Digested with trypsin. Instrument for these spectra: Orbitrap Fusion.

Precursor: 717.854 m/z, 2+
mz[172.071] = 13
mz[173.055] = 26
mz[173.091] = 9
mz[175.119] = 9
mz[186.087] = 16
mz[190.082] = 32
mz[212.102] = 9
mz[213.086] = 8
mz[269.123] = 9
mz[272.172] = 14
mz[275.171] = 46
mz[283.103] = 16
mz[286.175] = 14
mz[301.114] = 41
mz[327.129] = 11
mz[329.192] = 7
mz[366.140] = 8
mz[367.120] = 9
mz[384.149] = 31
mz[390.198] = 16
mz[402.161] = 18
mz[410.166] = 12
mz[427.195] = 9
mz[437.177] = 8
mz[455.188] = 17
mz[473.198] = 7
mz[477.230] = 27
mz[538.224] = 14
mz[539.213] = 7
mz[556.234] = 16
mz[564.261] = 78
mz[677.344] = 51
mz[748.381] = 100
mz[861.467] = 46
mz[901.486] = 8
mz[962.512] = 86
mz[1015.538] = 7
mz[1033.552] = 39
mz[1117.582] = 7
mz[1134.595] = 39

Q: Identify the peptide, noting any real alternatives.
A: DGQTATIAISSDGAK
Assignment confidence: 99%

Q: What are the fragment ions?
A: {"y8": 748.381, "y10": 962.512, "y6": 564.261, "y7": 677.344, "y9": 861.467, "y3": 275.171, "b3": 301.114, "y12": 1134.595, "y11": 1033.552, "b4-18": 384.149, "y5": 477.230, "b2": 173.055, "b4": 402.161, "b5-18": 455.188, "b6-18": 556.234, "y4": 390.198, "int. GQ": 186.087, "b3-18": 283.103, "int. ATI": 286.175, "int. TA": 173.091, "b5": 473.198, "y11-18": 1015.538}